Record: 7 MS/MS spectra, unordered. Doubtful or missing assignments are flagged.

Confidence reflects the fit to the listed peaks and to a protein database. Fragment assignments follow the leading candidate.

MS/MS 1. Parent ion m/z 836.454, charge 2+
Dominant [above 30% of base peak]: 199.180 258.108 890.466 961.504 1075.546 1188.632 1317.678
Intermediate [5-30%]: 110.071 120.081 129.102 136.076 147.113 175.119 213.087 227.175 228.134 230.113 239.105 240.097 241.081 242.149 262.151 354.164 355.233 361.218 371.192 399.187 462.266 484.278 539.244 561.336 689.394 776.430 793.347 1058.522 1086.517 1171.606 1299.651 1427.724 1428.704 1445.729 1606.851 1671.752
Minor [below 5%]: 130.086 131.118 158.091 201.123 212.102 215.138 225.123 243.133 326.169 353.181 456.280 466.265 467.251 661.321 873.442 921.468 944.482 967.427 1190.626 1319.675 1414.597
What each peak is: 175.119 is y1, 262.151 is y2, 361.218 is y3, 462.266 is y4, 561.336 is y5, 689.394 is y6, 776.430 is y7, 890.466 is y8, 961.504 is y9, 1075.546 is y10, 1188.632 is y11, 1317.678 is y12, 1445.729 is y13, 227.175 is b2, 355.233 is b3, 484.278 is b4, 158.091 is y1-NH3, 873.442 is y8-NH3, 944.482 is y9-NH3, 1058.522 is y10-NH3, 1171.606 is y11-NH3, 1299.651 is y12-H2O, 1427.724 is y13-H2O, 1428.704 is y13-NH3, 466.265 is b4-H2O, 467.251 is b4-NH3, 199.180 is a2, 456.280 is a4, 201.123 is internal-VT, 215.138 is internal-EI-CO, 225.123 is internal-EI-H2O, 228.134 is internal-IN, 230.113 is internal-QE-CO, 240.097 is internal-QE-H2O, 242.149 is internal-LQ, 243.133 is internal-EI, 258.108 is internal-QE, 353.181 is internal-LQE-H2O, 371.192 is internal-LQE
Candidates, best first: {"LLQEINANSQVTVSR": "secure, 99%"}
Molecular formula: C70H122N22O25

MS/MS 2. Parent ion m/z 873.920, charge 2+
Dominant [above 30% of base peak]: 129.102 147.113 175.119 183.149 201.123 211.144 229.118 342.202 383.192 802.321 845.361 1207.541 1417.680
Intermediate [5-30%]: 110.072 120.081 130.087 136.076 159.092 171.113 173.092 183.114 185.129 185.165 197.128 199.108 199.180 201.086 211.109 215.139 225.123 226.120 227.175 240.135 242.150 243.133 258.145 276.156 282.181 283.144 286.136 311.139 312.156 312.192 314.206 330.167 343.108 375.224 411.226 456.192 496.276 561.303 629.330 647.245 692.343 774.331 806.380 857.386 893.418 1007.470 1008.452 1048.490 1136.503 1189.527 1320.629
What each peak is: 147.113 is y1, 276.156 is y2, 375.224 is y3, 561.303 is y4, 692.343 is y5, 806.380 is y6, 893.418 is y7, 1007.470 is y8, 1136.503 is y9, 1207.541 is y10, 1320.629 is y11, 1417.680 is y12, 229.118 is b2, 330.167 is b3, 129.102 is y1-H2O, 130.087 is y1-NH3, 258.145 is y2-H2O, 1189.527 is y10-H2O, 211.109 is b2-H2O, 312.156 is b3-H2O, 201.123 is a2, 171.113 is internal-TP-CO, 173.092 is internal-AE-CO, 183.149 is internal-PI-CO, 185.129 is internal-IA, 199.108 is internal-TP, 201.086 is internal-AE, 211.144 is internal-PI, 282.181 is internal-PIA, 312.192 is internal-TPI, 411.226 is internal-PIAE, 159.092 is imm. W
Candidates, best first: {"EVTPIAENSNMWVEK": "secure, 99%"}
Molecular formula: C76H119N19O26S

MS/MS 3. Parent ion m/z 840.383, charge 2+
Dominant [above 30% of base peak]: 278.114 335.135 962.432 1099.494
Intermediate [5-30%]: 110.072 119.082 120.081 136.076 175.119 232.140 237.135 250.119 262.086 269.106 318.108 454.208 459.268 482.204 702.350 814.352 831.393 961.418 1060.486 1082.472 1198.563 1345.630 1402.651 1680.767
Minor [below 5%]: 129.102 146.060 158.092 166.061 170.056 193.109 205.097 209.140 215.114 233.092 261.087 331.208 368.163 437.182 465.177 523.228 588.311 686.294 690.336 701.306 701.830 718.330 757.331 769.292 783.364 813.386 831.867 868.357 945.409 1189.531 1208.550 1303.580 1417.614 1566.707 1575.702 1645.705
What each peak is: 175.119 is y1, 232.140 is y2, 331.208 is y3, 459.268 is y4, 588.311 is y5, 702.350 is y6, 831.393 is y7, 962.432 is y8, 1099.494 is y9, 1198.563 is y10, 1345.630 is y11, 1402.651 is y12, 701.830 is y12 2+, 783.364 is y13 2+, 278.114 is b2, 335.135 is b3, 482.204 is b4, 718.330 is b6, 158.092 is y1-NH3, 215.114 is y2-NH3, 813.386 is y7-H2O, 945.409 is y8-NH3, 1082.472 is y9-NH3, 261.087 is b2-NH3, 318.108 is b3-NH3, 465.177 is b4-NH3, 701.306 is b6-NH3, 250.119 is a2, 454.208 is a4, 690.336 is a6, 831.867 is parent-NH3 2+, 205.097 is internal-GF, 209.140 is internal-VH-CO, 237.135 is internal-VH, 269.106 is internal-HM, 368.163 is internal-YGF, 110.072 is imm. H, 120.081 is imm. F, 136.076 is imm. Y
Candidates, best first: {"NYGFVHMENEQVGR": "secure, 99%"}
Molecular formula: C72H106N22O23S

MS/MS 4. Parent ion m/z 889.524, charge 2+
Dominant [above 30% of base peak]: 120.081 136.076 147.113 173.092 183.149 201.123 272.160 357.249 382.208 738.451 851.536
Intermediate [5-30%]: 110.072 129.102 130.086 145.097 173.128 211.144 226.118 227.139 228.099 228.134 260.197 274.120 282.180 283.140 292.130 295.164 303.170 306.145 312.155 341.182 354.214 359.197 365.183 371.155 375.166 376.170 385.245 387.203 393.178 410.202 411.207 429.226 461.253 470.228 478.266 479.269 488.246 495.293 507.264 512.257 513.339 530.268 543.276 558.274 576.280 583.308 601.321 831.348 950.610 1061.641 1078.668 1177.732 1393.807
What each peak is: 147.113 is y1, 260.197 is y2, 357.249 is y3, 513.339 is y5, 738.451 is y7, 851.536 is y8, 950.610 is y9, 1078.668 is y10, 1177.732 is y11, 1393.807 is y13, 173.092 is b2, 272.160 is b3, 385.245 is b4, 601.321 is b6, 129.102 is y1-H2O, 130.086 is y1-NH3, 1061.641 is y10-NH3, 583.308 is b6-H2O, 145.097 is a2, 173.128 is internal-IS-CO, 183.149 is internal-LP-CO, 201.123 is internal-IS, 211.144 is internal-LP, 226.118 is internal-PQ, 228.134 is internal-VQ, 283.140 is internal-PQG, 382.208 is internal-PQGV
Candidates, best first: {"TAVISEVQVLPQGVPIK": "secure, 99%"}
Molecular formula: C81H140N20O24

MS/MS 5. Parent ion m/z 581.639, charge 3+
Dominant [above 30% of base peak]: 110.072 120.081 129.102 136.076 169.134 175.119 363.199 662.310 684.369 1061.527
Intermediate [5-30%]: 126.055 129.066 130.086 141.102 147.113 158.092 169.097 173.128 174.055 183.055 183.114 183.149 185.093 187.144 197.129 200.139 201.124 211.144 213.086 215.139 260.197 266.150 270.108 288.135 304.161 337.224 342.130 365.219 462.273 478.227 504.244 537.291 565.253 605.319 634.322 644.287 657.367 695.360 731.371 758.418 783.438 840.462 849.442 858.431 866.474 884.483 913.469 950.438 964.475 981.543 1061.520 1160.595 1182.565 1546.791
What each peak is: 175.119 is y1, 537.291 is y4, 695.360 is y6, 913.469 is y8, 1182.565 is y11, 1546.791 is y15, 197.129 is b2, 462.273 is b5, 158.092 is y1-NH3, 169.134 is a2, 266.150 is internal-PPA, 270.108 is internal-PGD, 365.219 is internal-PPAV, 110.072 is imm. H, 120.081 is imm. F
Candidates, best first: {"VPPPAVPGDAFGTPQHR": "favoured, 80%", "none of these": "outside chance, 20%"}

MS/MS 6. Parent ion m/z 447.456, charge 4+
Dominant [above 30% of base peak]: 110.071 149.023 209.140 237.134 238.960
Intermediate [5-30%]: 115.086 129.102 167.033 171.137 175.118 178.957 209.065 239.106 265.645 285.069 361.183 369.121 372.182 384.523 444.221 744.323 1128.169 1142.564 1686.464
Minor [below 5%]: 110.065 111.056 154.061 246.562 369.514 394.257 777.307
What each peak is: 175.118 is y1, 361.183 is y3, 237.134 is b2, 372.182 is b7 2+, 444.221 is y4-CH4SO, 744.323 is y7-CH4SO, 110.065 is b2-H2O 2+, 209.140 is a2, 110.071 is imm. H
Candidates, best first: {"HVPSHQGVHGNEM[Oxidation]ADR": "probable, 90%"}
Molecular formula: C72H111N27O25S

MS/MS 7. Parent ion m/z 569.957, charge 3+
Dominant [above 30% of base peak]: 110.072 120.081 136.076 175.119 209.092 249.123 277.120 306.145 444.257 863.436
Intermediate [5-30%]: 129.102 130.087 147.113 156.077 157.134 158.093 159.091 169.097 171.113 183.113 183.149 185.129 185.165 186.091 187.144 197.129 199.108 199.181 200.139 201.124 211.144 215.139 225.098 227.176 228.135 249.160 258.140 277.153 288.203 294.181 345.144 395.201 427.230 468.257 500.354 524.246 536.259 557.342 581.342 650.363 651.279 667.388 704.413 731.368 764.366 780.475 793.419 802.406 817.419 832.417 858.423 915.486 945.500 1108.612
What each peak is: 175.119 is y1, 444.257 is y4, 557.342 is y5, 704.413 is y6, 468.257 is b4, 581.342 is b5, 158.093 is y1-NH3, 427.230 is y4-NH3, 120.081 is b2-NH3 2+, 793.419 is b7-CH4SO
Candidates, best first: {"RVPDLM[Oxidation]EM[Oxidation]FLPATR": "probable, 90%"}
Molecular formula: C74H122N20O22S2

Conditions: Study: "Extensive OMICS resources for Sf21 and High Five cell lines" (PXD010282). The study covers Spodoptera frugiperda and Trichoplusia ni. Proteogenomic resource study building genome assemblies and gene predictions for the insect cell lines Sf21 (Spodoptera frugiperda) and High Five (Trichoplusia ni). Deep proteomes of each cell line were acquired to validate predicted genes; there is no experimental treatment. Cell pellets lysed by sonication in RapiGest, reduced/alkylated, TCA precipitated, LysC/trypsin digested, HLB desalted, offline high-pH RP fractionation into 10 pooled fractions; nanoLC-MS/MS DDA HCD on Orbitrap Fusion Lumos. Digest: trypsin. Peaks come from MaxQuant's processed lists, in which most multiply charged fragments are given as 1+.